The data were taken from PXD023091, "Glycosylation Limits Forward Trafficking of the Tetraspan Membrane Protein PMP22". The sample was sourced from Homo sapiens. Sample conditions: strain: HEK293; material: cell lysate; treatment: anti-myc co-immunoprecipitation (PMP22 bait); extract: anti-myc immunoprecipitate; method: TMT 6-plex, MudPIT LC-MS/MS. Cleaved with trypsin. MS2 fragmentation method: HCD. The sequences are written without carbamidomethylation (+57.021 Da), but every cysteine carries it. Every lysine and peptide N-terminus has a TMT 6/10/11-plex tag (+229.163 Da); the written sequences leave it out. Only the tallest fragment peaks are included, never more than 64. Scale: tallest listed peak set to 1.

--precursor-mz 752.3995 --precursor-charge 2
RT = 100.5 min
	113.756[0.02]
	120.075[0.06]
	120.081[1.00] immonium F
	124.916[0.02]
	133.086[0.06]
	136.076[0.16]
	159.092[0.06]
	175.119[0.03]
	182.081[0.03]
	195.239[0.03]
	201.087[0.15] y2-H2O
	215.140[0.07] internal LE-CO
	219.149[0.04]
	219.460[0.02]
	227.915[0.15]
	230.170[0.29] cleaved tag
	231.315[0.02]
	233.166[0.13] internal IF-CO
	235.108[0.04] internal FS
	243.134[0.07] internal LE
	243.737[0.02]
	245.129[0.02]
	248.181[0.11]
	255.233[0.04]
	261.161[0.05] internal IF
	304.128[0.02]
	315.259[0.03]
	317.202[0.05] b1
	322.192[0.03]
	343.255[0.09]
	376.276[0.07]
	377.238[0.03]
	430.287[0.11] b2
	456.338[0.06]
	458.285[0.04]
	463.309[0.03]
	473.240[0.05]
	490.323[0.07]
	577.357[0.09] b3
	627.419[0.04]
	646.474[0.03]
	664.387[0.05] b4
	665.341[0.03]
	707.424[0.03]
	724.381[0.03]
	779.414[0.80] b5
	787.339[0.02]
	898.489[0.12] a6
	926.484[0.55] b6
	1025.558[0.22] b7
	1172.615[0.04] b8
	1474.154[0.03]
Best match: SIFSDFVFLEA
Confidence in the match: 99%
Theoretical neutral mass: 1502.7860 Da; Precursor error: -1.0 ppm; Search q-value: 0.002; Protein's organism: Homo sapiens; Neutral mass: 1502.784 Da; Cleavage: one end was not made by the enzyme